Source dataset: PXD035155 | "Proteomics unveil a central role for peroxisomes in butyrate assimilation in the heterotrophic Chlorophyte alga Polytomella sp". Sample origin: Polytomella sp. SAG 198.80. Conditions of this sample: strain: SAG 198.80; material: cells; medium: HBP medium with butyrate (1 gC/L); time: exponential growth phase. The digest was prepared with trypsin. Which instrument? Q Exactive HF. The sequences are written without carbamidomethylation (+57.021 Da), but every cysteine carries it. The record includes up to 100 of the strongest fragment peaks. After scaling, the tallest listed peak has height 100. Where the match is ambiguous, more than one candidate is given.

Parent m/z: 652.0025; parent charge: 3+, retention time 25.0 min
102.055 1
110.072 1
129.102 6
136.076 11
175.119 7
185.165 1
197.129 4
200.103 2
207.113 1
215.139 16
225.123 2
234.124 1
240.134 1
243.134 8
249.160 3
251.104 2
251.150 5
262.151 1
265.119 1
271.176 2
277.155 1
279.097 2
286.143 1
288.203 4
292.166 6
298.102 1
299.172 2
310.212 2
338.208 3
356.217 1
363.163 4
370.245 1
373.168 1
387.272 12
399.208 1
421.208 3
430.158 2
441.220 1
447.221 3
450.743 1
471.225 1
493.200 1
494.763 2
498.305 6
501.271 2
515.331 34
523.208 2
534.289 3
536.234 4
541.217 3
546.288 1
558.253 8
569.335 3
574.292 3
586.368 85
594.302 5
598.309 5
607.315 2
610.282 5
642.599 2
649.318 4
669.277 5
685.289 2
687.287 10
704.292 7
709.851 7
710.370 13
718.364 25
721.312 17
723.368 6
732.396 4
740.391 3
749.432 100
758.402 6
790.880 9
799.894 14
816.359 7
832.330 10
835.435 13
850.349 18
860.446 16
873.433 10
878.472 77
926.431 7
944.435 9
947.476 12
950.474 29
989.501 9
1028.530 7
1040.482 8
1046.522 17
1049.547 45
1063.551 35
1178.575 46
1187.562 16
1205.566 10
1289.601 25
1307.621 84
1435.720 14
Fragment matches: 749.432 = y6+, 586.368 = y5+, 1307.621 = y11+, 878.472 = y7+, 1178.575 = y10+, 1063.551 = y9+, 515.331 = y4+, 718.364 = y12++, 1289.601 = y11-H2O+, 1046.522 = y9-NH3+, 215.139 = a2+, 1187.562 = b10-H2O+, 799.894 = y13++, 1435.720 = y12+, 387.272 = y3+, 136.076 = imm(Y), 873.433 = b7-H2O+, 1205.566 = b10+, 989.501 = y8-NH3+, 243.134 = b2+, 709.851 = y12-NH3++, 175.119 = y1+, 292.166 = int. YK, 498.305 = y4-NH3+, 758.402 = b6-H2O+, 536.234 = int. YKED, 288.203 = y2+, 732.396 = y6-NH3+, 363.163 = int. YAQ, 338.208 = b3-H2O+, 569.335 = y5-NH3+, 534.289 = int. IYKE, 421.208 = int. YKE, 249.160 = int. IY-CO, 225.123 = b2-H2O+, 200.103 = int. AQ, 299.172 = int. AQV, 271.176 = y2-NH3+, 501.271 = b4-H2O+, 430.158 = int. EDGQ, 494.763 = y8-H2O++, 370.245 = y3-NH3+, 356.217 = b3+, 277.155 = int. IY, 102.055 = a1+
ID: ELIYKEDGQEYAQVIR, probability 99%
PTMs: none
Theoretical neutral mass: 1952.9844 Da
Bond coverage: 13 of 15
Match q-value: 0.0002
Protein: Eukaryotic translation initiation factor 4C (PPAR00522_LOCUS16786, A0A7S0YR93)
Protein positions: 25-40
Neutral mass: 1952.986 Da